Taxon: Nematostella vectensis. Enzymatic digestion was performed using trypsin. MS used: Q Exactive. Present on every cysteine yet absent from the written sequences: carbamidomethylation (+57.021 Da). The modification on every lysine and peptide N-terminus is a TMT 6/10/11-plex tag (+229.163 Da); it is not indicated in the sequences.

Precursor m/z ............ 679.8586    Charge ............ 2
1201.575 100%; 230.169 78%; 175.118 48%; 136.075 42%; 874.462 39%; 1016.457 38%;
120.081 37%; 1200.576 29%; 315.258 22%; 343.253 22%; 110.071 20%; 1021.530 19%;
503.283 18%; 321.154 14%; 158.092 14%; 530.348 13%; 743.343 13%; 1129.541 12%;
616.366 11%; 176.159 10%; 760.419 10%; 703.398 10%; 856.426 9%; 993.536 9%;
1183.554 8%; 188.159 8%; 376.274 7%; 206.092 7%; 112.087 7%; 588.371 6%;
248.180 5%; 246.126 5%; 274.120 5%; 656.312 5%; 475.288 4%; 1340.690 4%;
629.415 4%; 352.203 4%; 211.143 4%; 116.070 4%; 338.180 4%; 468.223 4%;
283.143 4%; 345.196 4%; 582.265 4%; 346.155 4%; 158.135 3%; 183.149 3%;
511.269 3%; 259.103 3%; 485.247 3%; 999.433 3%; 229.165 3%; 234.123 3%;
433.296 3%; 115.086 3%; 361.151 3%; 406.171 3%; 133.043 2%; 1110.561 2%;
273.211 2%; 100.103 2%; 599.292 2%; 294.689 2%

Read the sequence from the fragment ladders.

The precursor ion (m/z 679.8586, charge 2+) has a neutral mass of 1357.703 Da.

y series | from C-terminus | start H2O + H+ (19.018):
y1 175.118: +156.100 = R
y2 338.180: +163.062 = Y
y3 485.247: +147.067 = F
y4 599.292: +114.045 = N
y5 656.312: +57.020 = G
y6 743.343: +87.031 = S
y7 856.426: +113.083 = L/I
y8 1016.457: +160.031 = C(+57.02)
Step from the final y ion to the whole peptide (MH+): 342.25 = L/I with the terminal +229.16

With a proton (1.007) as the starting point, the b ladder from the N-terminus reads:
b1 343.253: +342.246 = L/I with the terminal +229.16
b2 503.283: +160.030 = C(+57.02)
b3 616.366: +113.083 = L/I
b4 703.398: +87.032 = S
b5 760.419: +57.021 = G
b6 874.462: +114.043 = N
b7 1021.530: +147.068 = F
(MH+ - H2O) less the final b ion: 319.17 = a gap that fits R + Y (order open)

The matching sequence is ICISGNFYR, which has a calculated mass of 1357.702 Da. Note that the steps do not separate L from I.

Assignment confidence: 99%
Peak identities: 112.087 -> imm(R-NH3), 120.081 -> imm(F), 133.043 -> imm(C(cam)), 136.075 -> imm(Y), 158.092 -> y1-NH3, 175.118 -> y1, 230.169 -> cleaved tag, 246.126 -> int(CI-CO), 259.103 -> int(SGN), 274.120 -> int(CI), 315.258 -> a1, 321.154 -> y2-NH3, 338.180 -> y2, 343.253 -> b1, 361.151 -> int(CIS), 406.171 -> int(SGNF), 468.223 -> y3-NH3, 475.288 -> a2, 485.247 -> y3, 503.283 -> b2, 582.265 -> y4-NH3, 588.371 -> a3, 599.292 -> y4, 616.366 -> b3, 656.312 -> y5, 703.398 -> b4, 743.343 -> y6, 760.419 -> b5, 856.426 -> y7, 874.462 -> b6, 993.536 -> a7, 999.433 -> y8-NH3, 1016.457 -> y8, 1021.530 -> b7